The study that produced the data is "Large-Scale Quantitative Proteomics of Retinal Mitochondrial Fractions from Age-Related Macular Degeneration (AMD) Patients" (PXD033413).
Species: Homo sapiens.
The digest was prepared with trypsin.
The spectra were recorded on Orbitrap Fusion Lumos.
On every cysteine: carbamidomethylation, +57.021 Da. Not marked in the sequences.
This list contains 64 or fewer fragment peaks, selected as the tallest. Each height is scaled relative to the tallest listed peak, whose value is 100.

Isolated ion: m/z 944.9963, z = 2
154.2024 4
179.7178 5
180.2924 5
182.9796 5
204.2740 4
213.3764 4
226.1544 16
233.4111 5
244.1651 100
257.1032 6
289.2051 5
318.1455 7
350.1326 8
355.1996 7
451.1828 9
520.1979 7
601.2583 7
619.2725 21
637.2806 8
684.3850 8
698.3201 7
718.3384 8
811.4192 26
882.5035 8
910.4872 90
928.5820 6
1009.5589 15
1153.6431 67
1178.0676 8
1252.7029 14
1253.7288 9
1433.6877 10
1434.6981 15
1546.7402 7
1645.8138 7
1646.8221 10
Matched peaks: y2-H2O = 226.1544, y2 = 244.1651, b3-H2O = 318.1455, int SFD = 350.1326, b4 = 451.1828, b5-H2O = 520.1979, b6-H2O = 619.2725, b6 = 637.2806, b7-H2O = 718.3384, y10 = 1153.6431, y11 = 1252.7029, b13 = 1433.6877, b13 M+1 = 1434.6981, b14 = 1546.7402, b15 = 1645.8138, b15 M+1 = 1646.8221
Suggested sequence: TSFDSVVPEKLDDLVPK, 0.90
Mods: none
Formula: C85H137N19O29
Precursor error: -2.6 ppm
Bond coverage: 6 of 16
Taxon: Homo sapiens
Precursor neutral mass: 1887.978 Da
Order not shown by the fragments: T1-D4, S5-V6, P8-D13, P16-K17